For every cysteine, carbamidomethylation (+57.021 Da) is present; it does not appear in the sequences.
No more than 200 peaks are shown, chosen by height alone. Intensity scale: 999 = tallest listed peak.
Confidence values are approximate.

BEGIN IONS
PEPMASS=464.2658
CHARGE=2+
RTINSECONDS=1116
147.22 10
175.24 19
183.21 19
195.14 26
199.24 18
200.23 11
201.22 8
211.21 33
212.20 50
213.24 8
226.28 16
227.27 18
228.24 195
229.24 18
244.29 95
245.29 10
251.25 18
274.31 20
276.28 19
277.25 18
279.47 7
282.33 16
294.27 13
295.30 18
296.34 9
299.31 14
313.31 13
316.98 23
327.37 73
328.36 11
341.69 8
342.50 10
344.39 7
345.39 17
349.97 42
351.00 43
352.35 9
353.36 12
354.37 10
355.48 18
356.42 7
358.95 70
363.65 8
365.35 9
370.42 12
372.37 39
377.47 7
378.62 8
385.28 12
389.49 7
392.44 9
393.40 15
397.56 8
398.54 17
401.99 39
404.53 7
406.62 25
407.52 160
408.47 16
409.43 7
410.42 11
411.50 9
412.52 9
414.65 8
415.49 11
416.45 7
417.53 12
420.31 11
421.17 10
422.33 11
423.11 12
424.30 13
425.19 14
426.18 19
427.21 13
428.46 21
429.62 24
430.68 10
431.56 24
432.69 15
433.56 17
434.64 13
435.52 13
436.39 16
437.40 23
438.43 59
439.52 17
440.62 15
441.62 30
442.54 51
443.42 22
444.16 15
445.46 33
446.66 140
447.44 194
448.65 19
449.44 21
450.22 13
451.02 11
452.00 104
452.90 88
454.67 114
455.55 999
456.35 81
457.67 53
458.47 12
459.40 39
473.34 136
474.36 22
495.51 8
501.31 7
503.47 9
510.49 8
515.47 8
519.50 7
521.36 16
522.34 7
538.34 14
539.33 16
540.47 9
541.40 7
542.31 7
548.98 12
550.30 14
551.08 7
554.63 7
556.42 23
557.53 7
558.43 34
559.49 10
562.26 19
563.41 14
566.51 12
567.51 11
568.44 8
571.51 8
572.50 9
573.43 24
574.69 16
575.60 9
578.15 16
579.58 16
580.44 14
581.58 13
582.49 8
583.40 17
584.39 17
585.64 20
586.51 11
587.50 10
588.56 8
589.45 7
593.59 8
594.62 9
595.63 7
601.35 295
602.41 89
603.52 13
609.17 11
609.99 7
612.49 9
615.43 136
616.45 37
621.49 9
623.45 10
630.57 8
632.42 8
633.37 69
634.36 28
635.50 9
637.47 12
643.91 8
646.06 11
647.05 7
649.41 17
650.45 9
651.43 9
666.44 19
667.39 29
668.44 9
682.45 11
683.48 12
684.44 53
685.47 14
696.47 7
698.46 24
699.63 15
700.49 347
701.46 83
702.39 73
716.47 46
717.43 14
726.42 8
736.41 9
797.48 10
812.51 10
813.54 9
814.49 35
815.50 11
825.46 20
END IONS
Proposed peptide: LNVQTQPK [99%]
PTMs: none; Formula: C40H70N12O13; Matched intensity: 41%; Bond coverage: 6 of 7; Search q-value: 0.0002; Order taken from the database: P7-K8
Explained peaks: 211.21 [b2-NH3], 228.24 [b2], 244.29 [y2], 327.37 [b3], 372.37 [y3], 437.40 [b4-H2O], 455.55 [precursor-H2O++], 473.34 [y4], 474.36 [y4 13C], 556.42 [b5], 557.53 [b5 13C], 601.35 [y5], 602.41 [y5 13C], 667.39 [b6-NH3], 668.44 [b6-NH3 13C], 684.44 [b6], 685.47 [b6 13C], 700.49 [y6], 701.46 [y6 13C], 814.49 [y7], 815.50 [y7 13C]

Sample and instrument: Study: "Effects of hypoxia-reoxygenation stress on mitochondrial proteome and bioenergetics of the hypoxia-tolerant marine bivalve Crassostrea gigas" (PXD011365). Species of origin: Magallana gigas. Conditions of this sample: material: gill mitochondria; extract: phosphoprotein-enriched mitochondrial proteins. Proteins were proteolysed with trypsin. The fragments were produced by CID. Fragment masses are of low resolution, good to about 0.5 m/z.